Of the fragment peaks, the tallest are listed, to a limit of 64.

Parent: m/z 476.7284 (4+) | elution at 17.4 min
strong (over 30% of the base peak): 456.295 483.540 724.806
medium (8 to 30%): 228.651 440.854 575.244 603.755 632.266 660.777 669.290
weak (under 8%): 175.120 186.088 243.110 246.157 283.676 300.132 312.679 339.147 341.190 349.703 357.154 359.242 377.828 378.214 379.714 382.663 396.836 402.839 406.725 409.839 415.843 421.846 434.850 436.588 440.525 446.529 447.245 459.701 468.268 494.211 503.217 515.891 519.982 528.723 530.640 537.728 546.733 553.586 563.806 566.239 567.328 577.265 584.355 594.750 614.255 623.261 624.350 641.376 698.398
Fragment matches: 175.120 -> y1; 186.088 -> int GQ; 228.651 -> y4^2; 243.110 -> int GGQ; 246.157 -> y2; 300.132 -> int GGGQ; 312.679 -> y6-17^2; 339.147 -> b6^2; 341.190 -> y7-17^2; 349.703 -> y7^2; 359.242 -> y3; 378.214 -> y8^2; 382.663 -> b7^2; 402.839 -> b13^3; 406.725 -> y9^2; 421.846 -> b14^3; 440.854 -> b15^3; 456.295 -> y4; 459.701 -> b9^2; 483.540 -> b16^3; 494.211 -> b10-18^2; 503.217 -> b10^2; 515.891 -> b17^3; 537.728 -> b11-18^2; 546.733 -> b11^2; 553.586 -> b18^3; 566.239 -> b12-18^2; 567.328 -> y5-17; 575.244 -> b12^2; 577.265 -> b19^3; 584.355 -> y5; 594.750 -> b13-18^2; 603.755 -> b13^2; 623.261 -> b14-18^2; 624.350 -> y6-17; 632.266 -> b14^2; 641.376 -> y6; 660.777 -> b15^2; 698.398 -> y7; 724.806 -> b16^2
Sequences that fit:
* SHHAPM(ox)SPGSSGGGGQPLAR: confident, 98%
PTMs: oxidation on M6
Chemical formula: C77H122N28O27S
Theoretical neutral mass: 1902.8755 Da
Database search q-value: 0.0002
Protein match: AT-rich interactive domain-containing protein 1A (Arid1a, A2BH40)
Taxon: Mus musculus
Observed mass: 1902.884 Da
Stretches of unproven order: S1-M6, P8-G9

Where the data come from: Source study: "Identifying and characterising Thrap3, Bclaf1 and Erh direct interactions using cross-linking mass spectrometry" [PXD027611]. The sample under study is from Mus musculus. Endogenous BAF complex was immunoprecipitated with an anti-Arid1a antibody from mouse embryonic stem cell nuclear extracts and cross-linked on beads with the MS-cleavable cross-linker DSSO to map protein interaction surfaces. Several independent cross-linking experiments were analysed, revealing cross-links among co-purifying Thrap3, Bclaf1 and Erh. Experimental condition: strain: mouse embryonic stem cells; material: nuclear extract; treatment: DSSO cross-linking; extract: anti-ARID1A immunoprecipitation, high-pH reversed-phase fractionated. Proteolysis: trypsin. Acquisition: CID on Orbitrap Fusion Lumos.